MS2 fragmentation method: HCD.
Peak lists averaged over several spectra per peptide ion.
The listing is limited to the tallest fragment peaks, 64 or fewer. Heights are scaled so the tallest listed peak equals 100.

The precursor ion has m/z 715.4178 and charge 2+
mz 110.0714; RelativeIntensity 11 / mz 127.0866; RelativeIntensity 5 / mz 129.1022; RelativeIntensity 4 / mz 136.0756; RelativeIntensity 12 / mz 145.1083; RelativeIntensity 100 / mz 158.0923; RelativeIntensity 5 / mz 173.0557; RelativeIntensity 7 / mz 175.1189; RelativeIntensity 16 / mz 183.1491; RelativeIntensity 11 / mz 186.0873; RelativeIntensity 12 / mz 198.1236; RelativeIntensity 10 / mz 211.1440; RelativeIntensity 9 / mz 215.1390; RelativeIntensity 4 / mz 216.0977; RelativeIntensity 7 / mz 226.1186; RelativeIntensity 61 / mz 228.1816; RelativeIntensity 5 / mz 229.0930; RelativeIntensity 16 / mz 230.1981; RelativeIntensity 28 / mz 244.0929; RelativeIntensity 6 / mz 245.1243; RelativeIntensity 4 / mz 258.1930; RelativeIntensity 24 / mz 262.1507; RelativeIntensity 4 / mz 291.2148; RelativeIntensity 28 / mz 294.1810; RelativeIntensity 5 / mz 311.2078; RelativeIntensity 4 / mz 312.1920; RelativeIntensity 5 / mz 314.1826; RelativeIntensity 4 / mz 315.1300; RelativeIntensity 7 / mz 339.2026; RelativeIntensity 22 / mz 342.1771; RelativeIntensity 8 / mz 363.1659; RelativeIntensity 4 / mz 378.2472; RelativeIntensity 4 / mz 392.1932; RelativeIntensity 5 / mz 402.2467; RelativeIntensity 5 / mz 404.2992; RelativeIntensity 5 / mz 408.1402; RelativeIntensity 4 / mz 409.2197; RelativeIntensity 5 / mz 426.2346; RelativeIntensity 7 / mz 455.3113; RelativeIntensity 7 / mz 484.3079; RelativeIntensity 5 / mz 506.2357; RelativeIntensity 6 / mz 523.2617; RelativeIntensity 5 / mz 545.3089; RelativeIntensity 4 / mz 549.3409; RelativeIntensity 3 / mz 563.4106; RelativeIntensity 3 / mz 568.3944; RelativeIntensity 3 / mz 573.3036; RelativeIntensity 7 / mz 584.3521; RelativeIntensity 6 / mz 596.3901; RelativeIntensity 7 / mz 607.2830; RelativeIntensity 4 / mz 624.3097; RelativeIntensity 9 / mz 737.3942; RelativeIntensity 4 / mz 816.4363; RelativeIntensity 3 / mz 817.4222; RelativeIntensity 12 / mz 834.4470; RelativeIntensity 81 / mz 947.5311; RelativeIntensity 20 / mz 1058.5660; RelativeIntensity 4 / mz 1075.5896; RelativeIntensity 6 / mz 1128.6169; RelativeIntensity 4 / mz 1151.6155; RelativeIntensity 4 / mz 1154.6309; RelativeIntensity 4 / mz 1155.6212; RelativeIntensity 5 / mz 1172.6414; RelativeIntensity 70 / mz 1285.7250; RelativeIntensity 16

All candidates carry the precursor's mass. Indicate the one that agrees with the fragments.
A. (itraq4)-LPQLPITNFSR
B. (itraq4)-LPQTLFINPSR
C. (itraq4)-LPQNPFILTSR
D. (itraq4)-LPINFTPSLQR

A.

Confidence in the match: secure, 99%
Peak assignments:
| m/z | ion |
|---|---|
| 145.1083 | tag ion |
| 834.4470 | y7 |
| 1172.6414 | y10 |
| 226.1186 | internal PQ |
| 230.1981 | a1 |
| 258.1930 | b1 |
| 339.2026 | internal PQL |
| 947.5311 | y8 |
| 175.1189 | y1 |
| 817.4222 | y7-NH3 |
| 183.1491 | internal LP-CO |
| 198.1236 | internal PQ-CO |
| 211.1440 | internal LP |
| 624.3097 | y5 |
| 426.2346 | internal PITN |
| 596.3901 | b4 |
| 216.0977 | internal TN |
| 455.3113 | a3 |
| 573.3036 | internal PITNF |
| 1075.5896 | y9 |
| 506.2357 | y4-NH3 |
| 1155.6212 | y10-NH3 |
| 294.1810 | internal PIT-H2O |
| 312.1920 | internal PIT |
| 523.2617 | y4 |
| 409.2197 | y3 |
| 158.0923 | y1-NH3 |
| 392.1932 | y3-NH3 |
| 245.1243 | y2-NH3 |
| 1058.5660 | y9-NH3 |
| 737.3942 | y6 |
| 262.1507 | y2 |
| 215.1390 | internal IT |
| 607.2830 | y5-NH3 |
| 363.1659 | internal TNF |
| 1154.6309 | y10-H2O |
| 568.3944 | a4 |
| 816.4363 | y7-H2O |
| 549.3409 | internal PQLPI |